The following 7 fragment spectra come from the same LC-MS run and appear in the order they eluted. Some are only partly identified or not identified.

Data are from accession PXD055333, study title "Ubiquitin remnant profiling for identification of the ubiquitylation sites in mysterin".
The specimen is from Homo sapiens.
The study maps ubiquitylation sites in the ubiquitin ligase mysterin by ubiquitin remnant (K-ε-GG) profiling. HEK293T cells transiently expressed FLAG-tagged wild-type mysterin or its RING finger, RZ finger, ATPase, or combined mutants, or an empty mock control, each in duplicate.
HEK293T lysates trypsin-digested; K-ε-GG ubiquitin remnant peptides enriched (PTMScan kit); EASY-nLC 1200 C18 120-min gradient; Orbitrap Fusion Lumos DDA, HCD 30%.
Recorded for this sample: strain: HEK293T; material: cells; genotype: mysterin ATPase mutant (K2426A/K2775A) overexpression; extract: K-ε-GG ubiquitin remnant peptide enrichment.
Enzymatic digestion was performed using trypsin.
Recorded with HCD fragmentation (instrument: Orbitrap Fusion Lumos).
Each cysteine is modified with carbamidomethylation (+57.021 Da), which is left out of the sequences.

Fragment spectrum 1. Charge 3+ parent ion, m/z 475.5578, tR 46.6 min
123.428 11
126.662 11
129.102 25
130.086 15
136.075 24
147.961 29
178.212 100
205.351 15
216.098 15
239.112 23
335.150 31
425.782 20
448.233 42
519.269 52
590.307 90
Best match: NEADYK(gg)AALCR [0.90]
Protein's organism: Homo sapiens
Order not shown by the fragments: N1-K6, C10-R11
Matched peaks: 335.150 y2; 448.233 y3; 519.269 y4; 590.307 y5; 216.098 a2; 136.075 imm. Y

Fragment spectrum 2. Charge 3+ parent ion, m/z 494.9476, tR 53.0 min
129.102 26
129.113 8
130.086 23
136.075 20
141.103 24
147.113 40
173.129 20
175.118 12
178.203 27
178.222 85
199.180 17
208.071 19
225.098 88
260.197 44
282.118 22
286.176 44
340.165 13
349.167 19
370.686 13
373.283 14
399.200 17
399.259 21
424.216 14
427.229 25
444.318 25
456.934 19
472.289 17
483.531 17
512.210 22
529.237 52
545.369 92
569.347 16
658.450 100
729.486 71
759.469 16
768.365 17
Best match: SHGTEK(gg)ALTALLK [0.99]
Protein's organism: Homo sapiens
Order not shown by the fragments: S1-H2, T4-E5
Matched peaks: 147.113 y1; 260.197 y2; 373.283 y3; 444.318 y4; 545.369 y5; 658.450 y6; 729.486 y7; 225.098 b2; 282.118 b3; 512.210 b5; 129.102 y1-H2O; 130.086 y1-NH3; 286.176 int. ALT; 399.259 int. LTAL

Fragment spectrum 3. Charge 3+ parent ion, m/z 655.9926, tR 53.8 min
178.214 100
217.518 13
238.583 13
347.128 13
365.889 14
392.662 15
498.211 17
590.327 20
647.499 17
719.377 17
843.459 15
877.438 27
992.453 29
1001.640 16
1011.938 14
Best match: IDKLMIEMDGTENK(gg)SK [0.85]; or other [0.15]
Protein's organism: Homo sapiens
Order not shown by the fragments: I1-E7, G10-T11, N13-K16
Matched peaks: 590.327 y4; 719.377 y5; 877.438 y7; 992.453 y8; 843.459 b7

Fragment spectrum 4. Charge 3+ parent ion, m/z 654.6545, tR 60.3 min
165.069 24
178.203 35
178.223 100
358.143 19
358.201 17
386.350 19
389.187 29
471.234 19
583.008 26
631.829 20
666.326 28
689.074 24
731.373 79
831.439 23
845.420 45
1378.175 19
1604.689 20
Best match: M(ox)QLK(gg)PM(ox)EINPEMLNK [0.90]
Protein's organism: Homo sapiens
Order not shown by the fragments: M1-L3, P5-I8, P10-K15
Matched peaks: 731.373 y6; 845.420 y7; 666.326 y11 2+; 389.187 b3; 471.234 y8-NH3 2+; 358.143 int. PEM

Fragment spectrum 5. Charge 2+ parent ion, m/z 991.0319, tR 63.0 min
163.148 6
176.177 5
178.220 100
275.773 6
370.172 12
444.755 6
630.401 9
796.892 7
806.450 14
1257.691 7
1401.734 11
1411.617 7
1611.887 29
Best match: SPGQPIGSCSPLGLK(gg)LQK [0.55]; or other [0.45]
Matched peaks: 630.401 y4; 1257.691 y10; 1401.734 y12; 1611.887 y14; 806.450 y14 2+; 370.172 b4

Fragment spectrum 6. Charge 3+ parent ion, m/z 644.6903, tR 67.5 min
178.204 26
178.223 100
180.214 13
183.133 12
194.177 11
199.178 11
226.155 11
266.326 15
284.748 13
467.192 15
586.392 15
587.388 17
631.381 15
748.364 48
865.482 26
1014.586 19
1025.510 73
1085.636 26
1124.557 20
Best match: EAHEPLAVADAK(gg)LGGVIK [0.90]
Protein's organism: Homo sapiens
Order not shown by the fragments: E1-E4, P5-A7, D10-K12, L13-K18
Matched peaks: 586.392 y6; 1014.586 y9; 1085.636 y10; 467.192 b4; 748.364 b7

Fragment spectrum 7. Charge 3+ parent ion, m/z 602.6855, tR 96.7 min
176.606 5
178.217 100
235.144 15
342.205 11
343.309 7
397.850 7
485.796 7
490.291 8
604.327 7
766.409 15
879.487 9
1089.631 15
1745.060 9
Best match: YVILDIPLLFETK(gg)K [0.90]
Protein's organism: Homo sapiens
Order not shown by the fragments: Y1-D5, P7-L8, F10-E11, T12-K14
Matched peaks: 490.291 y3; 766.409 y5; 879.487 y6; 1089.631 y8; 604.327 b5; 235.144 a2